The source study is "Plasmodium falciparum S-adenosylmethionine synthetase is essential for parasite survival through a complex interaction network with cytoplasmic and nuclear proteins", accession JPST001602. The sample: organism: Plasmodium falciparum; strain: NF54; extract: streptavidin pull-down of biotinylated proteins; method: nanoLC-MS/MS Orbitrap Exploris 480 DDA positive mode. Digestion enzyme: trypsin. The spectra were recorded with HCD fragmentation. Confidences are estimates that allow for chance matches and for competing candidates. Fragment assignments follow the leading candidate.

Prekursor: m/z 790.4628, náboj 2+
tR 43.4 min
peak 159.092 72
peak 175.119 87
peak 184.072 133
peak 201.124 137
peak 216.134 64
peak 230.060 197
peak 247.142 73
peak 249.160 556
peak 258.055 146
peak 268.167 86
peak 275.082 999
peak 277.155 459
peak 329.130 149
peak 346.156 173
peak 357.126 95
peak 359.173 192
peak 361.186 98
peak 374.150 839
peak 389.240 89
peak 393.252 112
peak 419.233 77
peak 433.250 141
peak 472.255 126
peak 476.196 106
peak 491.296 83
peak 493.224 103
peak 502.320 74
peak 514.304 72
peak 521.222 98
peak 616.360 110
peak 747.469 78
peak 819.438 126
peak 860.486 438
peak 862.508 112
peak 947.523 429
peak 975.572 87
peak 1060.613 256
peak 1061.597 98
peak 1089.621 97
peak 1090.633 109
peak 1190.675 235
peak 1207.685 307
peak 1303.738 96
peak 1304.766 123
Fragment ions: 393.25 (y3), 747.47 (y6), 862.51 (y7), 975.57 (y8), 1089.62 (y9), 1190.68 (y10), 1303.74 (y11), 277.16 (b2), 491.30 (b4), 249.16 (a2), 1090.63 (y9 iso1)
Best candidate: IYITNIDQLIFVK
Match confidence: 0.99
Mods: none
Molecular formula: C76H122N16O20
Theoretical neutral mass: 1578.9021 Da
Error: +5.6 ppm
Bonds covered: 7 of 12
Another precursor seems to contribute: C(cam)NVFLSPFNILEK, charge 2, m/z 790.92; its peaks: 275.08 (b2), 374.15 (b3), 389.24 (y3), 502.32 (y4), 860.49 (y7), 947.52 (y8)